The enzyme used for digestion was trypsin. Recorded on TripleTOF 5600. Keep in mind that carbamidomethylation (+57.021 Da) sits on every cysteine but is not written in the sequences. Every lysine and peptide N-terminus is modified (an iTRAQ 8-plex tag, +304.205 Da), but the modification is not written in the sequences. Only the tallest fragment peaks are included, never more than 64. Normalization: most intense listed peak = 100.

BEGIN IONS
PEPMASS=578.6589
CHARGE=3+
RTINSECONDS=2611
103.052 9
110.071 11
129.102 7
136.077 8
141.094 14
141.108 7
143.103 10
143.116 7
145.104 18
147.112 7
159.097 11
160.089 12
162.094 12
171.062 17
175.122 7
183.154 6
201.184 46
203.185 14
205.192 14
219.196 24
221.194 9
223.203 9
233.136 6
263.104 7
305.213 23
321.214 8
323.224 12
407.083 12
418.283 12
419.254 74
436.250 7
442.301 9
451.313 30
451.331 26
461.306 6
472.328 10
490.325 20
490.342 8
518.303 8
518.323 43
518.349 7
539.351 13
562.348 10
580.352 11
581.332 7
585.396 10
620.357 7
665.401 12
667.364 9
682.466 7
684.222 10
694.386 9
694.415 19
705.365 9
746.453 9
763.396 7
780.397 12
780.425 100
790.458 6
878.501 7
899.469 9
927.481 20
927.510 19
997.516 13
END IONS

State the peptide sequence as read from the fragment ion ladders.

In neutral form, the 3+ precursor at m/z 578.6589 has a mass of 1732.955 Da.

y series read C-terminus first; origin at water plus a proton (19.018):
y1 451.313: +432.295 = K(+304.21)
y2 580.352: +129.039 = E
y3 694.415: +114.063 = N
From the final y ion to the full peptide (MH+): 1039.55 = an unresolved gap

b ions in order from the N-terminus, measured from a proton (1.007):
b1 419.254: +418.247 = N with the terminal +304.21
b2 518.323: +99.069 = V
b3 665.401: +147.078 = F
b4 780.425: +115.024 = D
b5 927.481: +147.056 = F

The complement of y 694.415 lies 113.07 from b 927.481: L/I

The peptide comes out as NVFDFLNEK, calculated mass 1732.961 Da. The steps do not tell L from I, so the letters chosen there are not shown by the ladders.

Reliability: confident
Peak assignments: 780.425 [b4+] | 419.254 [b1+] | 518.323 [b2+] | 451.313 [y1+] | 305.213 [whole tag] | 490.325 [a2+] | 927.481 [b5+] | 694.415 [y3+] | 665.401 [b3+] | 580.352 [y2+] | 562.348 [y2-H2O+] | 763.396 [b4-NH3+] | 790.458 [y4-NH3+]